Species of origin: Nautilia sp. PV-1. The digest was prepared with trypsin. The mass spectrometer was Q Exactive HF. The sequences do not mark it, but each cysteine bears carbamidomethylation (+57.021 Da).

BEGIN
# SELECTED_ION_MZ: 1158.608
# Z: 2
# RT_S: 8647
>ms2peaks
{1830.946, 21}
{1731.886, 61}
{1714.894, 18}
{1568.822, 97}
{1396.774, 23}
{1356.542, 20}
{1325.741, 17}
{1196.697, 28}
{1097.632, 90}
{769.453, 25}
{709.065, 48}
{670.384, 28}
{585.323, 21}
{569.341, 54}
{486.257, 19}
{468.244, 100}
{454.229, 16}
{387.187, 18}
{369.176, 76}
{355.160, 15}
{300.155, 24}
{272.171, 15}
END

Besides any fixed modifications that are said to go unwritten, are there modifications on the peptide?
Modifications to report: none.

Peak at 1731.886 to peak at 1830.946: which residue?
Peak-to-peak difference 99.060; matches valine (V), residue mass 99.068.

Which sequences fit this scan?
1. DALSVVYGDAEVGSALVTSPIPR - near certain

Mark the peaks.
y2 (272.17), b3 (300.16), b4-H2O (369.18), b4 (387.19), b5-H2O (468.24), b5 (486.26), y5 (569.34), b6 (585.32), y6 (670.38), y7 (769.45), y11 (1097.63), y12 (1196.70), y13 (1325.74), y14 (1396.77), y16 (1568.82), y17 (1731.89), y18 (1830.95)

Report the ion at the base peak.
The signal at m/z 468.244 corresponds to b5-H2O, namely the first 5 residues (DALSV), charge 1+ after loss of water.